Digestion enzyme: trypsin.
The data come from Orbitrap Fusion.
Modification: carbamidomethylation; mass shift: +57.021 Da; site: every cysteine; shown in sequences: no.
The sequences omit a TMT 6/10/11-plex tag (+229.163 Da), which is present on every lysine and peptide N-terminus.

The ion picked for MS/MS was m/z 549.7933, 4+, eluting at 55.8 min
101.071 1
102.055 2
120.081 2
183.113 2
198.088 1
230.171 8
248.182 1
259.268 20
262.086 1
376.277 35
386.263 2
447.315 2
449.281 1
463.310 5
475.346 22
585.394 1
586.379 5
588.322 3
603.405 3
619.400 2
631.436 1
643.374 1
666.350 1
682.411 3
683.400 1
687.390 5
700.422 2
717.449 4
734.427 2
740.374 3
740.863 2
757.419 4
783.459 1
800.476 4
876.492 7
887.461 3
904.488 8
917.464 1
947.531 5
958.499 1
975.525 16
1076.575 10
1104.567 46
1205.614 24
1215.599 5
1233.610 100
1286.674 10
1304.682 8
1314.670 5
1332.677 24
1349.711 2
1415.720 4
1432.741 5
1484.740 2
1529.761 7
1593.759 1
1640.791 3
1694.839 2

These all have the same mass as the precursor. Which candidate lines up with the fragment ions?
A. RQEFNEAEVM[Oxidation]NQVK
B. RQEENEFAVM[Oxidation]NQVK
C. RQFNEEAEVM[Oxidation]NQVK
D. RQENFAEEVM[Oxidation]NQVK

Answer: D, RQENFAEEVM[Oxidation]NQVK.

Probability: 99%
Peak labels:
- Q immonium, 101.071
- E immonium, 102.055
- F immonium, 120.081
- tag ion, 230.171
- int(M[Oxidation]N), 262.086
- y1, 376.277
- y2, 475.346
- y3-H2O, 585.394
- y3-NH3, 586.379
- y3, 603.405
- b3, 643.374
- y4-NH3, 700.422
- y4, 717.449
- b4, 757.419
- a5, 876.492
- b5-NH3, 887.461
- b5, 904.488
- a6, 947.531
- b6-NH3, 958.499
- b6, 975.525
- a7, 1076.575
- b7, 1104.567
- a8, 1205.614
- b8-H2O, 1215.599
- b8, 1233.610
- a9, 1304.682
- b9-H2O, 1314.670
- b9, 1332.677
- b10-CH4SO, 1415.720
- b11-CH4SO, 1529.761
- b11, 1593.759